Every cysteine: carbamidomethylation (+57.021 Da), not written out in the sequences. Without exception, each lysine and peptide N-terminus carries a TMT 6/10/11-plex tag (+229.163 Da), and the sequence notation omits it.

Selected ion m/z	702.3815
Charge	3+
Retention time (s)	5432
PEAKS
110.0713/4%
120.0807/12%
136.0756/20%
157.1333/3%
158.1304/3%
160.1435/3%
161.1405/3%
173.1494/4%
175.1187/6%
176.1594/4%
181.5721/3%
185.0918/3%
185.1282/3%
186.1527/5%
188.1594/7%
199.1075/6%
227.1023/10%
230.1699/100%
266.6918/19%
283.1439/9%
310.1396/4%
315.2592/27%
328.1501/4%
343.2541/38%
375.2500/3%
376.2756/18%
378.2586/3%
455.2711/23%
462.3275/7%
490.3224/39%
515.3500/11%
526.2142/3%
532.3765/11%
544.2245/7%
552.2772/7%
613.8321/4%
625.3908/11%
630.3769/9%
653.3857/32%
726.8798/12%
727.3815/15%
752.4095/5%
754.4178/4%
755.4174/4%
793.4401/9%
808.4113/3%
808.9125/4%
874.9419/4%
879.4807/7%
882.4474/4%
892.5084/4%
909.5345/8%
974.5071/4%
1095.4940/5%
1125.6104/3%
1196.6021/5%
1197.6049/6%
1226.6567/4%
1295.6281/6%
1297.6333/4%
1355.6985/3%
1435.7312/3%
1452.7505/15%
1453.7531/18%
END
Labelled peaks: y1 +K at 376.2756; y2 +R at 532.3765; y2²⁺ at 266.6918; y5 +VYD at 909.5345; y5²⁺ at 455.2711; y7 +TD at 1125.6104; y8 +T at 1226.6567; y8²⁺ at 613.8321; y9 +E at 1355.6985; y10 +P at 1452.7505; y10²⁺ at 726.8798; y11²⁺ +Y at 808.4113; b1 +I at 343.2541; b2 +F at 490.3224; b3 +Y at 653.3857; b5 +PE at 879.4807; b8 +TTD at 1196.6021; y2-NH3 at 515.3500; y3-NH3 at 630.3769; y4-NH3 at 793.4401; y5-NH3 at 892.5084; y10-NH3 at 1435.7312; a1 at 315.2592; a2 at 462.3275; a3 at 625.3908; int. PE-CO at 199.1075; int. PE at 227.1023; int. PET-H2O at 310.1396; int. PET at 328.1501; int. PETTD at 544.2245; F immonium at 120.0807; Y immonium at 136.0756; tag ion at 230.1699; y10²⁺ isotope at 727.3815; y11²⁺ isotope at 808.9125; b8 isotope at 1197.6049; y10 isotope at 1453.7531
Proposed peptide: IFYPETTDVYDRK (confident, 99%)
Modifications: only the fixed ones; Elemental formula: C92[13C]8H151N19[15N]2O28; Precursor error: -0.9 ppm; Share of listed intensity explained: 82%; Bond coverage: 9 of 12; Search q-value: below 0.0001; Source protein: Ras GTPase-activating-like protein IQGAP2 (Iqgap2, Q3UQ44); Position in protein: 128-140; Neutral mass: 2104.123 Da

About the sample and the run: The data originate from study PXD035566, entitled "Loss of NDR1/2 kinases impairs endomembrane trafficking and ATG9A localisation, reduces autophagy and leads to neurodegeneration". The analysed material came from Mus musculus. Sample details: strain: C57BL/6J background; material: hippocampus; time: postnatal day 20; extract: total proteome (phospho-enrichment flow-through), high-pH reversed-phase fraction; tmt mix: 5 control and 5 Ndr1/2 double knockout hippocampi; fraction: high-pH fraction 4. The proteins had been digested by trypsin. Which instrument and fragmentation? Orbitrap Eclipse and HCD.